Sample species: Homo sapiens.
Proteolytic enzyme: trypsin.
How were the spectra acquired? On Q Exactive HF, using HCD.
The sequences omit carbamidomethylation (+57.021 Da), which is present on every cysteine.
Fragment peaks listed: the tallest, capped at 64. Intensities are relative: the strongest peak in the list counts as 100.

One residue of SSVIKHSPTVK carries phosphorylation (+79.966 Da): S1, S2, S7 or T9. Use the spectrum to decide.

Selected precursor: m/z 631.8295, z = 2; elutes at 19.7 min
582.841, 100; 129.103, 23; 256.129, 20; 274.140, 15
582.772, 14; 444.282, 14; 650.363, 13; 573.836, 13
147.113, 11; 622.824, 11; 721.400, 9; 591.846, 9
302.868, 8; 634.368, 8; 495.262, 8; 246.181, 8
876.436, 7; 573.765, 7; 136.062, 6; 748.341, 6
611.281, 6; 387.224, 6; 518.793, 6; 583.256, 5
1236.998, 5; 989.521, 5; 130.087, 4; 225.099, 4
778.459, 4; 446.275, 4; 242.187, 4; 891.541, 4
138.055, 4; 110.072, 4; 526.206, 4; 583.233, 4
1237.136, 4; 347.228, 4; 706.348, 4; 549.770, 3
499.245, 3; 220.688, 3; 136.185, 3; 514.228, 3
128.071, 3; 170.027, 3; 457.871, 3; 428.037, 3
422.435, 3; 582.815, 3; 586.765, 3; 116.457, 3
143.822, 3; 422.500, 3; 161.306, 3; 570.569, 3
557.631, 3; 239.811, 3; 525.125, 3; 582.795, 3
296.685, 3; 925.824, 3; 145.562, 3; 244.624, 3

Compatible with y3 at 347.228 and y4 at 444.282: S7. Not compatible: T9. Ion evidence (b3 at 274.140, y8(2+) at 495.262 and y7 at 876.436) fits S7, not S2. For b3 at 274.140, y8(2+) at 495.262 and y7 at 876.436, S7 gives a match and placement on S1 gives none. The position is S7, as in SSVIKHS[+79.9663]PTVK.

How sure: 0.99
Annotated peaks: 147.113 is y1 | 246.181 is y2 | 347.228 is y3 | 444.282 is y4 | 611.281 is y5 | 748.341 is y6 | 876.436 is y7 | 989.521 is y8 | 495.262 is y8(2+) | 274.140 is b3 | 387.224 is b4 | 129.103 is y1-18 | 130.087 is y1-17 | 650.363 is y6-98 | 778.459 is y7-98 | 891.541 is y8-98 | 446.275 is y8-98(2+) | 256.129 is b3-18 | 634.368 is b6-18 | 721.400 is b7-98 | 549.770 is b10-18(2+) | 582.841 is precursor-98(2+) | 622.824 is precursor-18(2+) | 242.187 is internal-IK | 110.072 is Imm-H